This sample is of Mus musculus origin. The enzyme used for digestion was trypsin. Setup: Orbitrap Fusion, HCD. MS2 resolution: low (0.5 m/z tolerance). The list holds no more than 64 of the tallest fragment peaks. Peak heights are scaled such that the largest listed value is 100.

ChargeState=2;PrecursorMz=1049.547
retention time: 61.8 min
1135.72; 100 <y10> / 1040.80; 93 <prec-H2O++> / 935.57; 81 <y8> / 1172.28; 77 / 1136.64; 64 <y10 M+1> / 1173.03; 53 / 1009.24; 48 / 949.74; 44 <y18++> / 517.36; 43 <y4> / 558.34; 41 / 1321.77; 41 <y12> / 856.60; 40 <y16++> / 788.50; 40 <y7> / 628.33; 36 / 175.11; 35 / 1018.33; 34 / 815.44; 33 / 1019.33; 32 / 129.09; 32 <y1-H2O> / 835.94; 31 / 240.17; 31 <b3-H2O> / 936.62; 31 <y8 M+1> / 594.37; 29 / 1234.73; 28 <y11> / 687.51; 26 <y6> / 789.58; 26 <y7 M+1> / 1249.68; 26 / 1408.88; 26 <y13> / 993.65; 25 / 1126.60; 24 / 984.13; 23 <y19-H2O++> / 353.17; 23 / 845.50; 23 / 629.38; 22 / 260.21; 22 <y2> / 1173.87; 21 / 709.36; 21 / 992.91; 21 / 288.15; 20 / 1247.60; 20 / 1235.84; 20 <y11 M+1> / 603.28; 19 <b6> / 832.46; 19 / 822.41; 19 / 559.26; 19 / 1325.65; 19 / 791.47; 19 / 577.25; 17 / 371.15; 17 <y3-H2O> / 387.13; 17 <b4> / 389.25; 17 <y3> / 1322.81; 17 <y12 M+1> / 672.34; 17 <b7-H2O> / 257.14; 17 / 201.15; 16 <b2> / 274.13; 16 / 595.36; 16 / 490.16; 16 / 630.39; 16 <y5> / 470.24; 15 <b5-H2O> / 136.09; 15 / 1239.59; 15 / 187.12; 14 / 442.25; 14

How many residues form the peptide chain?
It has 20 residues.

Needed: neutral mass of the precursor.
2097.079 Da; that is (m/z − 1.00728) times 2.

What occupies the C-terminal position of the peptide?
That is lysine (K).

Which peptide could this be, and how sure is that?
1. LSGETDSSSVSIFTGIKELK	99%

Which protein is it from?
Alpha-catulin (Ctnnal1, O88327), residues 280 to 299.

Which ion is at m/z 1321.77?
Assignment for m/z 1321.77: y12, i.e. the last 12 residues (SVSIFTGIKELK), charge 1+.

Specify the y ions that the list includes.
y2, y3, y4, y5, y6, y7, y8, y10, y11, y12, y13, y16 and y18.

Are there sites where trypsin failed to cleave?
Cleavage was missed after K17, for a total of 1.